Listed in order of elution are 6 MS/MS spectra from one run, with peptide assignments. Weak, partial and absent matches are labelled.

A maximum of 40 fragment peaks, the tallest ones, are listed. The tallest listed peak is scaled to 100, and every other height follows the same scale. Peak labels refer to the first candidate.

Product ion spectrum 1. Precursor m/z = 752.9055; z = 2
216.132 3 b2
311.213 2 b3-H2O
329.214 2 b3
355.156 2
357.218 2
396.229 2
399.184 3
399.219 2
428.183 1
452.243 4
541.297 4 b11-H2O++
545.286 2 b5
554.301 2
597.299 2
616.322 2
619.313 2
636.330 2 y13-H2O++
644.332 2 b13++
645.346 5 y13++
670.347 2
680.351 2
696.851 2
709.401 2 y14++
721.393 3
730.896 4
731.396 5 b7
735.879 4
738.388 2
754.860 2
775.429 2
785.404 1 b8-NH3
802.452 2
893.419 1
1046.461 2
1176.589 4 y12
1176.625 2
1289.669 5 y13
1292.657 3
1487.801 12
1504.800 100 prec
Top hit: SKLESSVAITT[Dehydrated]MGAK
Assignment confidence: unlikely, 15%
Other possibilities: SKLESSVAIT[Dehydrated]TMGAK (unlikely, 15%)

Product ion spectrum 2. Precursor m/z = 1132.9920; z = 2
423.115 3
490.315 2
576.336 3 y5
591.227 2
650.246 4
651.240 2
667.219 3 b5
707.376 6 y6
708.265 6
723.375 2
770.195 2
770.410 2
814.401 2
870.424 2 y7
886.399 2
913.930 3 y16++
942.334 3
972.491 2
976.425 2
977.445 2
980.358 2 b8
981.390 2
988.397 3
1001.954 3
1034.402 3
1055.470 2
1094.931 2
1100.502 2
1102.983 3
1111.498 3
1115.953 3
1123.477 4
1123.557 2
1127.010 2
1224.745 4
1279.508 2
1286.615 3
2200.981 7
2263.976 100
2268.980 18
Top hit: M[Oxidation]MC[Carbamidomethyl]LN[Deamidated]GQQGEQTYMSTLQK
Assignment confidence: possible, 50%
Other possibilities: MM[Oxidation]C[Carbamidomethyl]LN[Deamidated]GQQGEQTYMSTLQK (possible, 40%)

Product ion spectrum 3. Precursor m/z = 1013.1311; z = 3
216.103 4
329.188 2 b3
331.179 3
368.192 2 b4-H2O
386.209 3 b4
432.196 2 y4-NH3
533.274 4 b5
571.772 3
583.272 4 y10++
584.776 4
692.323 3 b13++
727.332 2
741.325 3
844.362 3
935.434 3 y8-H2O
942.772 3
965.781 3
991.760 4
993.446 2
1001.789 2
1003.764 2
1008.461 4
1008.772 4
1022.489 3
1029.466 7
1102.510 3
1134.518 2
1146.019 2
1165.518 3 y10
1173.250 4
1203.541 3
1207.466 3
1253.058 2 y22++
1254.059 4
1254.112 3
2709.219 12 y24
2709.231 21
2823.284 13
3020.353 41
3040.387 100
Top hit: SQIGFTNSFSTGRPYNDPN[Deamidated]QTQFMNGK
Assignment confidence: unlikely, 20%
Other possibilities: SQIGFTNSFSTGRPYNDPNQTQFMN[Deamidated]GK (unlikely, 20%); SQIGFTNSFSTGRPYNDPNQ[Deamidated]TQFMNGK (unlikely, 5%); SQIGFTNSFSTGRPYNDPNQTQ[Deamidated]FMNGK (unlikely, 5%)

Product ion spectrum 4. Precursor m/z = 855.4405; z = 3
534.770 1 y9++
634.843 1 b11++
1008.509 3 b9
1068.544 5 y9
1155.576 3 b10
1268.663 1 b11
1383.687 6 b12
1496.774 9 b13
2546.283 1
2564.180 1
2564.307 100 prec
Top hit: IGLKDENTHFLDLPFYETGQVK
Assignment confidence: possible, 60%

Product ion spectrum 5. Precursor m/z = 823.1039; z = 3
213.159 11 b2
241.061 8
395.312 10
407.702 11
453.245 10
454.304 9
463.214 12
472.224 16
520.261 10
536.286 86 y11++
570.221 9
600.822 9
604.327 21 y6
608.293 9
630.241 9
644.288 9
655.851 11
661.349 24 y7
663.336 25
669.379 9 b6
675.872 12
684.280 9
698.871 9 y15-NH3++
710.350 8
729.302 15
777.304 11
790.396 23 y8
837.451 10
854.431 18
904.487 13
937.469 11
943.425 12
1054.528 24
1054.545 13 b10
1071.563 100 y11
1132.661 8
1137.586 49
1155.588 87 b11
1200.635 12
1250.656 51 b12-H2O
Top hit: VLLLDDN[Deamidated]GNVTLGAPAIEGASVEAK
Assignment confidence: likely, 70%
Other possibilities: VLLLDDNGN[Deamidated]VTLGAPAIEGASVEAK (unlikely, 15%)

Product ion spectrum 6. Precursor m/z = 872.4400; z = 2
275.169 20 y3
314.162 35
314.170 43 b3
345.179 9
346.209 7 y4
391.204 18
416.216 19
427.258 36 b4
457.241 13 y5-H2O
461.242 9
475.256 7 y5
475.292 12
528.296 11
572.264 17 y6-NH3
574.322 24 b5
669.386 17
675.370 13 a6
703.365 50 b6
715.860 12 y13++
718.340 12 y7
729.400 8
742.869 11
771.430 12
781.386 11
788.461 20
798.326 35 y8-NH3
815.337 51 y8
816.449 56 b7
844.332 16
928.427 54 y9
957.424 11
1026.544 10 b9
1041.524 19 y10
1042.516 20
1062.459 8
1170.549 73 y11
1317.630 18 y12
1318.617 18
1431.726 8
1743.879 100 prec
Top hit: ALELFELID[Dehydrated]ENEAAGK
Assignment confidence: probable, 85%
Mods: dehydration on D9
Formula: C78H122N18O27
Precursor error: -4.1 ppm
Bond coverage: 10 of 15
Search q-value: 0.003
Stretches of unproven order: A1-E3, E10-N11, A14-K16

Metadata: Source species: Flavobacterium johnsoniae. Recorded for this sample: medium: CYE medium. Digestion of the proteins employed trypsin. Instrument: timsTOF Pro.